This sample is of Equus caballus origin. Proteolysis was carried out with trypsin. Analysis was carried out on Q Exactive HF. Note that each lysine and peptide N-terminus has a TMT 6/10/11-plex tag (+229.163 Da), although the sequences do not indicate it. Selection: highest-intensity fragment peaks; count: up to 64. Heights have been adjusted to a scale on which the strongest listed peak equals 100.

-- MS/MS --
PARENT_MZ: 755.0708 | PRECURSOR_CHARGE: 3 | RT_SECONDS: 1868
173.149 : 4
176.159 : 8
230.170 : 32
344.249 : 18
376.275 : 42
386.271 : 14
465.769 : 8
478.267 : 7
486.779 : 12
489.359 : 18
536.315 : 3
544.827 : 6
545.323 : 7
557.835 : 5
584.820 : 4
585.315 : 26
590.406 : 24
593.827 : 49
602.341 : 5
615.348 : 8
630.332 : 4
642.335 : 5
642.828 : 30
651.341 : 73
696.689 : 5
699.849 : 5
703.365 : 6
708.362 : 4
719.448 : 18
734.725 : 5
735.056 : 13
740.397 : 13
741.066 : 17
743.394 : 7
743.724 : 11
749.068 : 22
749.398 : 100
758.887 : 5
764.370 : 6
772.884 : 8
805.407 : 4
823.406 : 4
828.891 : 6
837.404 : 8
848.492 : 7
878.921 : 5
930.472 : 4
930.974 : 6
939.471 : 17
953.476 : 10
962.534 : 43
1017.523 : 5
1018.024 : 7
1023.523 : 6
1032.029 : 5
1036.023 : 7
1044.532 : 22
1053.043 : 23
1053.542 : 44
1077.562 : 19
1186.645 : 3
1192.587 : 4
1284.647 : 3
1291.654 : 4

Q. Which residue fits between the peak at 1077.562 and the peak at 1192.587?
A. The gap amounts to 115.025; the matching residue is aspartate (D) at residue mass 115.027.

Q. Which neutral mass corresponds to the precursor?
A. By the relation M = (m/z − 1.00728) × 3, M is 2262.191 Da.

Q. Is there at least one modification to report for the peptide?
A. No modification to report.

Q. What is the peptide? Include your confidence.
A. {"RGQTSGRVDDNEETIK": "99%"}

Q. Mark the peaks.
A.
- intact tag, 230.17
- y1, 376.28
- b1, 386.27
- b7-NH3²⁺, 478.27
- b7²⁺, 486.78
- y2, 489.36
- b8²⁺, 536.32
- b9-H2O²⁺, 584.82
- b9-NH3²⁺, 585.32
- y3, 590.41
- b9²⁺, 593.83
- b10-H2O²⁺, 642.34
- b10-NH3²⁺, 642.83
- b10²⁺, 651.34
- b11-NH3²⁺, 699.85
- b11²⁺, 708.36
- y4, 719.45
- prec-H2O³⁺, 749.07
- prec-NH3³⁺, 749.40
- b12-NH3²⁺, 764.37
- b12²⁺, 772.88
- b13-NH3²⁺, 828.89
- b13²⁺, 837.40
- y5, 848.49
- b14-H2O²⁺, 878.92
- y15-H2O²⁺, 930.47
- y15-H2O²⁺ iso1, 930.97
- y15²⁺, 939.47
- y6, 962.53
- y7, 1077.56
- b9, 1186.65
- y8, 1192.59
- b10-NH3, 1284.65
- y9, 1291.65